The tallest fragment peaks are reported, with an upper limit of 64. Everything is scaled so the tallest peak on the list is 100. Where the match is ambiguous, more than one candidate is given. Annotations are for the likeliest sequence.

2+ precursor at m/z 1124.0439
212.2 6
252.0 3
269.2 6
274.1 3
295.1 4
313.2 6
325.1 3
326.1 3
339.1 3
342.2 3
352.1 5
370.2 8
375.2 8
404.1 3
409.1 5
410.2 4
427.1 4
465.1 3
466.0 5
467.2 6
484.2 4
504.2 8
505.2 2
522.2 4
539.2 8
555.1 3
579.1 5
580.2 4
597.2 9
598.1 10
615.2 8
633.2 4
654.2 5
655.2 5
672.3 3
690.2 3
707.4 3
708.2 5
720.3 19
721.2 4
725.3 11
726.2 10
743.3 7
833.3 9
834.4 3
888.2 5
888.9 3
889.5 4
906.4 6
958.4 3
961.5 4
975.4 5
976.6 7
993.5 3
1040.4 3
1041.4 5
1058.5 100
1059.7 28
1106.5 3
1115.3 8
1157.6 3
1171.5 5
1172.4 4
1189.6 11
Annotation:
y2 +VR: 274.1
y3 +T: 375.2
y4 +E: 504.2
y5 +E: 633.2
y6 +S: 720.3
y7 +I: 833.3
y8 +Q: 961.5
y9 +P: 1058.5
y10 +V: 1157.6
b3 +GPN: 269.2
b4 +T: 370.2
b5 +G: 427.1
b6 +G: 484.2
b7 +M: 615.2
b8 +G: 672.3
b9 +A: 743.3
b10 +Y: 906.4
b11 +S: 993.5
b13 +PV: 1189.6
y9-H2O: 1040.4
y9-NH3: 1041.4
b3-NH3: 252.0
b4-H2O: 352.1
b5-H2O: 409.1
b6-NH3: 467.2
b7-H2O: 597.2
b7-NH3: 598.1
b8-H2O: 654.2
b9-H2O: 725.3
b11-H2O: 975.4
b13-H2O: 1171.5
a4: 342.2
y4 isotope: 505.2
y6 isotope: 721.2
y7 isotope: 834.4
Leading candidate: GPNTGGMGAYSPVPQISEETVR
ID confidence: 99%
Molecular formula: C95H151N27O34S; Monoisotopic mass: 2246.0637 Da; Protein match: Phosphoribosylamine--glycine ligase (purD, P12039); Order not shown by the fragments: G1-N3, V21-R22

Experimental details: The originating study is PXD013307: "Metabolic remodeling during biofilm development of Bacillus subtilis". The sample was sourced from Bacillus subtilis subsp. subtilis NCIB 3610 = ATCC 6051 = DSM 10. Time-resolved study of metabolic remodeling during pellicle biofilm development in Bacillus subtilis, combining metabolomics, transcriptomics and proteomics. Biofilm cells were sampled at time points from 8 to 32 hours of growth; these runs are proteomic analyses of late biofilm time points. Sample conditions: strain: NCIB 3610; material: pellicle biofilm cells; time: 32 h. Protease: trypsin. Fragmentation technique: HCD. Expect fragment mass errors of up to 0.5 m/z.